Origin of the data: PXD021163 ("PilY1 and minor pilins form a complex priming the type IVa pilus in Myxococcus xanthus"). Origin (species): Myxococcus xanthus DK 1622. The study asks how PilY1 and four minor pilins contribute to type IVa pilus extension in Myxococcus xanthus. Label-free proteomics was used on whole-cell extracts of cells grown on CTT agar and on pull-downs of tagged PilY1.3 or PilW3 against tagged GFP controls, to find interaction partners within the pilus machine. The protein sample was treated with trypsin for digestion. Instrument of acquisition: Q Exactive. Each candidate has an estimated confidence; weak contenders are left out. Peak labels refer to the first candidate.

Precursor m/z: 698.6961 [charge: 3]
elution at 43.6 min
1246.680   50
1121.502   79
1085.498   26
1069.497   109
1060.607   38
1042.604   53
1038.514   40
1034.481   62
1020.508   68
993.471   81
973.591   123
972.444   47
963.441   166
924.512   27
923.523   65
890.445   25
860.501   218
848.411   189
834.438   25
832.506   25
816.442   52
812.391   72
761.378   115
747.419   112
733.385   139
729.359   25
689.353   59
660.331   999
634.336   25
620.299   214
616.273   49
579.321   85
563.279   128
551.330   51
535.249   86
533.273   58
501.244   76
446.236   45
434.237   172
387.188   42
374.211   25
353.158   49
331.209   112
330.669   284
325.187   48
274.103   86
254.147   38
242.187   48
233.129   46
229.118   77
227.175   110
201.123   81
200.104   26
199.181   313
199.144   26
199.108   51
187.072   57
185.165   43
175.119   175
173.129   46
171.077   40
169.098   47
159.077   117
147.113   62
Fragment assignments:
y1	175.119
y4	434.237
y5	563.279
y6	660.331
y6^2+	330.669
y7	761.378
y8	848.411
y9	963.441
y10	1034.481
y11	1121.502
b2	227.175
b5	579.321
b7	747.419
b7^2+	374.211
b8	860.501
b9	973.591
b10	1060.607
b12	1246.680
b10-H2O	1042.604
a2	199.181
a5	551.330
a8	832.506
int. SA	159.077
int. PA	169.098
int. IS-CO	173.129
int. AD	187.072
int. TP	199.108
int. IS	201.123
int. SAD	274.103
int. SQH	353.158
int. LSAD	387.188
Peptide call: LISQHPALLSADSTPESTAR - 99%
Modified residues: none; Formula: C89H148N26O32; Error: -4.2 ppm; Explained intensity: 68%; Bond coverage: 13 of 19; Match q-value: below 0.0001; Organism: Myxococcus xanthus; Observed mass: 2093.066 Da; Order not shown by the fragments: S3-H5, P6-A7, S17-A19